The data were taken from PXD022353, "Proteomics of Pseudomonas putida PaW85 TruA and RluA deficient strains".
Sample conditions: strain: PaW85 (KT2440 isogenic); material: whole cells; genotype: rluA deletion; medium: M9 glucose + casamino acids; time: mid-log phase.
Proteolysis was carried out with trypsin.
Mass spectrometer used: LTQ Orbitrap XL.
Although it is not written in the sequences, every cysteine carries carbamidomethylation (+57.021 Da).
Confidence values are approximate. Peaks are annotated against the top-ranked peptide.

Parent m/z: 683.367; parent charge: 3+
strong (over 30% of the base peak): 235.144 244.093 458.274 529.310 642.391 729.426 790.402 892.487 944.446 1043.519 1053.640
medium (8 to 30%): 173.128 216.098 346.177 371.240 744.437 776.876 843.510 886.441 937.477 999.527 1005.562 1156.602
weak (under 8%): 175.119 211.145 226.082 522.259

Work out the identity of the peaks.
mz,ion
175.119,y1 +R
371.240,y3 +PV
458.274,y4 +S
529.310,y5 +A
642.391,y6 +L
729.426,y7 +S
892.487,y8 +Y
1005.562,y9 +I
244.093,b2 +NE
944.446,b9
1043.519,b10 +V
522.259,b10++
1156.602,b11 +I
937.477,b18++
226.082,b2-H2O
216.098,a2

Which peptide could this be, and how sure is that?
{"NEMGGKVDLVIYSLASPVR": 0.99}

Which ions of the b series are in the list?
b2, b9, b10, b11 and b18.

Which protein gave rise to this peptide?
Enoyl-[acyl-carrier-protein] reductase [NADH] (fabV, Q88E33), residues 128 to 146.

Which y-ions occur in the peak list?
y1, y3, y4, y5, y6, y7, y8 and y9.

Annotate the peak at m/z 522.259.
Peak m/z 522.259 -> b10++: the first 10 residues (NEMGGKVDLV), charge 2+.